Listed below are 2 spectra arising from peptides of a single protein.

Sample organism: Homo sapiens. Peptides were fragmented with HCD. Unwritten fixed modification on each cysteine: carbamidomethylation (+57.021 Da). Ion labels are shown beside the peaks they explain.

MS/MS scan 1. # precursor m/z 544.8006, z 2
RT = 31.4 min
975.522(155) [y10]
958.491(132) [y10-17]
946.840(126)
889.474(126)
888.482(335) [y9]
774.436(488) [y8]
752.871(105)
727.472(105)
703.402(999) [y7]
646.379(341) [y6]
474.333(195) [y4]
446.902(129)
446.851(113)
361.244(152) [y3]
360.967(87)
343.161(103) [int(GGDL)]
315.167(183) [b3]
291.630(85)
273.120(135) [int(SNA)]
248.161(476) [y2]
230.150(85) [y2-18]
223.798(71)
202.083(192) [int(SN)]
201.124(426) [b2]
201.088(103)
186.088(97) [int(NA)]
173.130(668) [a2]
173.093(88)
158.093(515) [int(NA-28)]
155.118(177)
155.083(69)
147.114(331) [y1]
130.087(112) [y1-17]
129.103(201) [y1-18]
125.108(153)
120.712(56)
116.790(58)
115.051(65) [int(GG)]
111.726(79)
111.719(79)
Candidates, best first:
* LSNAGGDLITK, 99%

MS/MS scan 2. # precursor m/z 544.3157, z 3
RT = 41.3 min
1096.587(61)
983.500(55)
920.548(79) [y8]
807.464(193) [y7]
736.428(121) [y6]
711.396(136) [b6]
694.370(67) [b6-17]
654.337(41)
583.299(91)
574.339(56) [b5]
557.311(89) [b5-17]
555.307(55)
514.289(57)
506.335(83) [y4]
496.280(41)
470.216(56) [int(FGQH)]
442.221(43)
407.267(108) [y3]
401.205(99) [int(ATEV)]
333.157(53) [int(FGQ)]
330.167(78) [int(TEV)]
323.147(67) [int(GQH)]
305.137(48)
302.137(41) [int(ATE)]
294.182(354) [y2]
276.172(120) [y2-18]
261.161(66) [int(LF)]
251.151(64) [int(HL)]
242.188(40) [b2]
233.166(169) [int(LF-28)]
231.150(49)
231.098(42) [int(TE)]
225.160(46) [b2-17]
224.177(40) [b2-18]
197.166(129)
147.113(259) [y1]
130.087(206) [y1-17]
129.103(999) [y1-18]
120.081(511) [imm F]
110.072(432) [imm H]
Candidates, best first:
* KLFGQHLATEVIFK, 99%

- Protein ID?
  Torsin-1B (TOR1B, O14657).

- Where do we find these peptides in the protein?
  KLFGQHLATEVIFK (75-88), LSNAGGDLITK (213-223).

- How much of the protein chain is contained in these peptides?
  Coverage: 25 of 336 residues, 7%.